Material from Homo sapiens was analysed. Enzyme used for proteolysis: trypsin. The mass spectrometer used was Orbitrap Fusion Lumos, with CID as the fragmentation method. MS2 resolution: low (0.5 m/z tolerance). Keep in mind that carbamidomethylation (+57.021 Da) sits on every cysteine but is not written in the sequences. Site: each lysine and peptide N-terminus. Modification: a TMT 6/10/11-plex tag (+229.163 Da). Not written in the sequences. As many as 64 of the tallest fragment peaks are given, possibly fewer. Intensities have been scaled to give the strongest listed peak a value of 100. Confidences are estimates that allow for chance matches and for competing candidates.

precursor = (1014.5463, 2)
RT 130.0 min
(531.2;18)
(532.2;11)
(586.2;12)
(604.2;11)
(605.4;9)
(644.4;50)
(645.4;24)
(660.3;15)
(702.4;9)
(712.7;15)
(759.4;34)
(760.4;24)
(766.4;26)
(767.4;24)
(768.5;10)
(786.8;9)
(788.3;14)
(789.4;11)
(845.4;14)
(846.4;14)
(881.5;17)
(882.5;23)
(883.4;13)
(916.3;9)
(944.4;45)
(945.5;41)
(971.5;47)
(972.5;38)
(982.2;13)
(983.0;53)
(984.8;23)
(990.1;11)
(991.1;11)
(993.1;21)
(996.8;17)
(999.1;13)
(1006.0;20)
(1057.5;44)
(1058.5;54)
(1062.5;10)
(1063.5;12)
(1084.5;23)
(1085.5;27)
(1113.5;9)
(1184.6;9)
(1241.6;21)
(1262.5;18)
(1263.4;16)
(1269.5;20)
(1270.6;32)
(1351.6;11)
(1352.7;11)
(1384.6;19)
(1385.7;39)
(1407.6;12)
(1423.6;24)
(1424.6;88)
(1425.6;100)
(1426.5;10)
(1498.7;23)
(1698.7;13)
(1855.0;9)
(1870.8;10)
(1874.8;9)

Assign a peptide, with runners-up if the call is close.
TAEEQGVLPDDLSGVIR [0.99]

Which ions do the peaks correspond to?
531.2 (b3 or y5); 644.4 (y6); 645.4 (y6+i); 660.3 (b4); 759.4 (y7); 788.3 (b5); 845.4 (b6); 944.4 (b7); 971.5 (y9); 1057.5 (b8); 1084.5 (y10); 1241.6 (a10); 1269.5 (b10); 1384.6 (b11)

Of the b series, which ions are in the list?
b4, b5, b6, b7, b8, b10 and b11.

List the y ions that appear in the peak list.
y6, y7, y9 and y10.

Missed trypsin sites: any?
Zero.